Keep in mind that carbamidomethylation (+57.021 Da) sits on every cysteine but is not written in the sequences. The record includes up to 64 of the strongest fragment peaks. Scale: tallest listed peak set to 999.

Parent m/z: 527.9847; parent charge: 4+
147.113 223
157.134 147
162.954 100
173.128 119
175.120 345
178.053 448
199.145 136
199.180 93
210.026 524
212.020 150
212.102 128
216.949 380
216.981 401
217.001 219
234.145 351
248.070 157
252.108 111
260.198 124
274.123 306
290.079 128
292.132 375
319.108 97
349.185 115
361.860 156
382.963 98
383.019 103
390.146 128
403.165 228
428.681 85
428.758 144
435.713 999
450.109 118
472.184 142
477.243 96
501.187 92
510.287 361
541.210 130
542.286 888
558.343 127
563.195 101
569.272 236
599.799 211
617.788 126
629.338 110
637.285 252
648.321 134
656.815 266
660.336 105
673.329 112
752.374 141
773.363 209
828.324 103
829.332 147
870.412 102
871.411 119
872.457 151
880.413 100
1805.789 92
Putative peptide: LCECSFNDPNAKEM[Oxidation]HLK
Confidence: confident
Modified residues: oxidation on M14
Chemical formula: C87H137N25O30S3
Precursor mass error: -1.3 ppm
Matched intensity: 27%
Bonds covered: 10 of 16
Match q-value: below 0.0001
Protein match: Zinc finger RNA-binding protein (ZFR, Q96KR1)
Protein positions: 586-602
Organism: Homo sapiens
Precursor neutral mass: 2107.910 Da
Residues whose order the peaks leave open: L1-C2, S5-F6, P9-N10, A11-K12, E13-H15
Fragment ions:
m/z 147.113: y1
m/z 260.198: y2
m/z 673.329: y5
m/z 872.457: y7
m/z 542.286: y9^2+
m/z 361.860: y9^3+
m/z 599.799: y10^2+
m/z 656.815: y11^2+
m/z 274.123: b2
m/z 403.165: b3
m/z 563.195: b4
m/z 510.287: y9-64^2+
m/z 450.109: int. CEC

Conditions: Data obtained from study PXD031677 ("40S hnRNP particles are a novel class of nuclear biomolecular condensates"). Organism of origin: Homo sapiens. Enzymatic digestion was performed using trypsin.